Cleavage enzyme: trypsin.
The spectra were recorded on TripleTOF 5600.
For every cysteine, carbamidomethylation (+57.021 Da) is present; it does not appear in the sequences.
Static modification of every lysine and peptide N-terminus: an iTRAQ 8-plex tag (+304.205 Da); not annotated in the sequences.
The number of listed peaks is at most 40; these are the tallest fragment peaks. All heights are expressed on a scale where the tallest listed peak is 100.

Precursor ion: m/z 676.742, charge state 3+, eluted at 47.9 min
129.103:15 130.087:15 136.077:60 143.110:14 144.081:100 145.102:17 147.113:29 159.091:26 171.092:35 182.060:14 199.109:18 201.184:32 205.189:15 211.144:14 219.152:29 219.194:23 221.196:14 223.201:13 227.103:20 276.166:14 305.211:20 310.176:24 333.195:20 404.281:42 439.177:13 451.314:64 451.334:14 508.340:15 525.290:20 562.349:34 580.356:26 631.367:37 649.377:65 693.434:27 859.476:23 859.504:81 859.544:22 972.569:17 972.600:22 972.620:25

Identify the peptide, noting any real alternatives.
VSASPLLYSLIEK
Posterior probability: 0.99
Not ruled out: nothing close

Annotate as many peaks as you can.
y1+ 451.314
y2+ 580.356
y3+ 693.434
b1+ 404.281
b3+ 562.349
b4+ 649.377
b6+ 859.504
b7+ 972.600
b4-H2O+ 631.367
PL internal 211.144
imm Y 136.077
tag ion 305.211

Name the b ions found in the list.
b1, b3, b4, b6 and b7.

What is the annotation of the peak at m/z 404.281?
The peak at m/z 404.281 belongs to b1+, i.e. the first residue (V), charge 1+.

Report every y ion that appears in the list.
y1, y2 and y3.